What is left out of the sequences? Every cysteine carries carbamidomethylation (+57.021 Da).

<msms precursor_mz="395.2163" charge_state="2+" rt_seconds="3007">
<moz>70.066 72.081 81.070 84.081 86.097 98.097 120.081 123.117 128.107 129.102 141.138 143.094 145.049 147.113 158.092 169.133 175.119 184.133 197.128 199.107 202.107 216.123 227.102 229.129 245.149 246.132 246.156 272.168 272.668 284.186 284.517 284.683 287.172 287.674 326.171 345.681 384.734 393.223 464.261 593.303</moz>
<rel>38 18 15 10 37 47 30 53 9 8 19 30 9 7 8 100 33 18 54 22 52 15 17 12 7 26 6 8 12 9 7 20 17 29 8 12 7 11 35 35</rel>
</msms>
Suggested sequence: [+26.0157]-VAEAFAR
Certainty: 0.85
Other candidates: another sequence or form (prob. 0.15)
Modifications: an acetaldehyde adduct on the N-terminus | Backbone bonds with an ion: 5 of 6 | Precursor neutral mass: 788.418 Da
Fragment assignments:
imm V: 72.081
a1+: 98.097
imm F: 120.081
y1-NH3+: 158.092
a2+: 169.133
y1+: 175.119
b2+: 197.128
y2-NH3+: 229.129
y2+: 246.156
b3+: 326.171
y3+: 393.223
y4+: 464.261
y5+: 593.303

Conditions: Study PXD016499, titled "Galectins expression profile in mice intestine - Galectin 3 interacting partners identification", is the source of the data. organism=Mus musculus. Sample details: strain: C57BL/6; material: jejunum enterocytes. Proteins were subjected to digestion with trypsin. Peptide fragmentation: HCD.